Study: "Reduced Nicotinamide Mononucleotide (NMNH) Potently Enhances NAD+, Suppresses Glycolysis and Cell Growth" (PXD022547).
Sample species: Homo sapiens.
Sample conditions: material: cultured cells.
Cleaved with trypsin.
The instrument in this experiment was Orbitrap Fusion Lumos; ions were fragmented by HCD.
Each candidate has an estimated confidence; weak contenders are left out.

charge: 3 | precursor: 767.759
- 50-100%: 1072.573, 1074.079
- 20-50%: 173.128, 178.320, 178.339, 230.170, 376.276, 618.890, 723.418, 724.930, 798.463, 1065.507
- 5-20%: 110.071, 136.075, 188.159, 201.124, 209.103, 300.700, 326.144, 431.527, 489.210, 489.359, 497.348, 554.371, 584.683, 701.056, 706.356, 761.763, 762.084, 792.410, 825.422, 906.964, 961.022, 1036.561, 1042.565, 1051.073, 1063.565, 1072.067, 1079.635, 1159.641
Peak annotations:
376.276	y1
489.359	y2
497.348	y4²⁺
554.371	y5²⁺
618.890	y6²⁺
724.930	y8²⁺
798.463	y9²⁺
1051.073	y13²⁺
701.056	y13³⁺
201.124	b2
706.356	b6
1065.507	b9
906.964	b13²⁺
961.022	y12-NH3²⁺
1042.565	y13-NH3²⁺
173.128	a2
761.763	prec-H2O³⁺
762.084	prec-NH3³⁺
136.075	immonium Y
230.170	whole tag
Likeliest peptide: SIYGERFPDENFK[+229.1629]LK[+229.1629] - 99%
Monoisotopic mass: 2300.2571 Da | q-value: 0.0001 | Protein's organism: Homo sapiens | Residues whose order the peaks leave open: S1-I2, Y3-R6, P8-D9, F12-K13